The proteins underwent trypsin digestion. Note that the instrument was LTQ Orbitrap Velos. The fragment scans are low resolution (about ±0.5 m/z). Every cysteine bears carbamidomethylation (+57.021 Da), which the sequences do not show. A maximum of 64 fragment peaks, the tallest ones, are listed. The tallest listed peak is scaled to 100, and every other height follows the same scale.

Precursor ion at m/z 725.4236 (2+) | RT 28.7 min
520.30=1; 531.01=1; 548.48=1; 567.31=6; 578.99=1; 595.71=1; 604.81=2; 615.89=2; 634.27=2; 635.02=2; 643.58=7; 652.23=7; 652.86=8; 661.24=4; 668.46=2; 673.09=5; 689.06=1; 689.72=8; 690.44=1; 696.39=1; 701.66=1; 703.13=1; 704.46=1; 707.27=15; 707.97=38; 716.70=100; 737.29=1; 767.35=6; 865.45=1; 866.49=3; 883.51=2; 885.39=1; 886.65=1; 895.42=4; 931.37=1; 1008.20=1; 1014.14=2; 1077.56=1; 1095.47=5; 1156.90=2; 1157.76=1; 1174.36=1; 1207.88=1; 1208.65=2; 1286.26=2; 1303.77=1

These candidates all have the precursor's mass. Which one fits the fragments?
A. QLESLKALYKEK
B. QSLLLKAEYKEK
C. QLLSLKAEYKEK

C fits best.

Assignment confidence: 0.99
Fragment matches:
y4	567.31
y11^2	661.24
prec-H2O^2	716.70
y6	767.35
b8-NH3	866.49
b8	883.51
y7	895.42
y9	1095.47